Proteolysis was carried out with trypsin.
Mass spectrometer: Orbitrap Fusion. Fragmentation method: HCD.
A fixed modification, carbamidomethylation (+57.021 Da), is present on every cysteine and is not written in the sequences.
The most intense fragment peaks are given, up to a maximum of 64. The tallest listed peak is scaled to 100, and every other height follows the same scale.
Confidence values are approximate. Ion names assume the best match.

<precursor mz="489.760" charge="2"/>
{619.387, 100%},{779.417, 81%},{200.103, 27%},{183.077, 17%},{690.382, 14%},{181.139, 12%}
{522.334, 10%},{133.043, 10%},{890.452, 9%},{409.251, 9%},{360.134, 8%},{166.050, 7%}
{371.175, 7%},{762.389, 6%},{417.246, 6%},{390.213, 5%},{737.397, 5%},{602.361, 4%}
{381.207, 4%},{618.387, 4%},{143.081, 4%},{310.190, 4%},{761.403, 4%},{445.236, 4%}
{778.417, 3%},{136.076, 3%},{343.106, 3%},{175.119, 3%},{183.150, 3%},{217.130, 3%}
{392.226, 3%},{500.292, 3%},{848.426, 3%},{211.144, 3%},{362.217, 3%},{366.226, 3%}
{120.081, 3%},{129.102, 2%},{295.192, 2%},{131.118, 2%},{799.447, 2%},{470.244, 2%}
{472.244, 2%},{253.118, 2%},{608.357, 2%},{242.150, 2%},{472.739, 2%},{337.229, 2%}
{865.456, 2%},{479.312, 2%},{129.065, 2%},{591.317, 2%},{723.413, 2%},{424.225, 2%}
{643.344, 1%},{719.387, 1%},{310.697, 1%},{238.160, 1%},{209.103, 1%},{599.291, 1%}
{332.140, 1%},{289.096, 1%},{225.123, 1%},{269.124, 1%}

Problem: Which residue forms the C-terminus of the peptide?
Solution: The residue is arginine (R).

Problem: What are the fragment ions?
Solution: [(181.14, "y1"), (409.25, "y3"), (522.33, "y4"), (619.39, "y5"), (779.42, "y6"), (390.21, "y6^2"), (200.10, "b2"), (360.13, "b3"), (392.23, "y3-NH3"), (602.36, "y5-NH3"), (761.40, "y6-H2O"), (762.39, "y6-NH3"), (381.21, "y6-H2O^2"), (890.45, "y7-NH3"), (445.24, "y7-H2O^2"), (183.08, "b2-NH3"), (343.11, "b3-NH3"), (332.14, "a3"), (183.15, "int PI-CO"), (211.14, "int PI"), (289.10, "int QC"), (371.18, "int CPI"), (470.24, "int CPIV"), (133.04, "imm. C(cam)")]

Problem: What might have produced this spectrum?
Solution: AQCPIVER(+6.02) (high)